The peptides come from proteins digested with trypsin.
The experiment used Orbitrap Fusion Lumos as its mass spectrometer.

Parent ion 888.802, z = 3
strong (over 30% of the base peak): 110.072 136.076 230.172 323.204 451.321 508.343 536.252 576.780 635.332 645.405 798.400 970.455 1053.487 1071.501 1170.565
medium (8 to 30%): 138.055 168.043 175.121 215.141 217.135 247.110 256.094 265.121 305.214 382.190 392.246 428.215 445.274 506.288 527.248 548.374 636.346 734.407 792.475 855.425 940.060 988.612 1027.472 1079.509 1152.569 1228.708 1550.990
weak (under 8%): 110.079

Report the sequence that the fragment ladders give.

At charge 3+, a precursor m/z of 888.802 gives a neutral mass of 2663.384 Da.

y ions read from the C-terminal end; the starting point is water plus a proton (19.018):
y1 451.321: +432.303 = K(+304.21)
y2 508.343: +57.022 = G
y3 645.405: +137.062 = H
y4 792.475: +147.070 = F
From the last y ion to the intact peptide (MH+): 1871.92 = an unread stretch

b fragments, read from the N-terminus, starting with one proton (1.007):
b1 392.246: +391.239 = S with the terminal +304.21
b2 506.288: +114.042 = N
b3 635.332: +129.044 = E
b4 798.400: +163.068 = Y
b5 855.425: +57.025 = G
b6 970.455: +115.030 = D
b7 1071.501: +101.046 = T
b8 1170.565: +99.064 = V

Between the cleavages of b 1170.565 and y 792.475, by the precursor mass: 702.36 = an unread stretch

Combined: [TMTpro]-SNEYGDTV{702.36}FHGK[TMTpro]. These steps give only the mass of each gap.

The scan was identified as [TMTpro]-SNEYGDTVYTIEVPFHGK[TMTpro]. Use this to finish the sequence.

Gap 702.36 -> YTIEVP (702.359)
Whole peptide: calculated 2663.373 Da, measured 2663.384.

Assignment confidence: 0.99
Peaks accounted for: y2 = 508.343, imm. Y = 136.076, imm. H = 110.072, b3 = 635.332, y3 = 645.405, b7 = 1071.501, b6 = 970.455, y3 2+ = 323.204, y1 = 451.321, b7-H2O = 1053.487, b4 = 798.400, b8 = 1170.565, y4 = 792.475, tag ion = 305.214, internal TI = 215.141, internal PFH = 382.190, b5 = 855.425, b8-H2O = 1152.569, internal YT = 265.121, b2 = 506.288, internal YT-H2O = 247.110, b1 = 392.246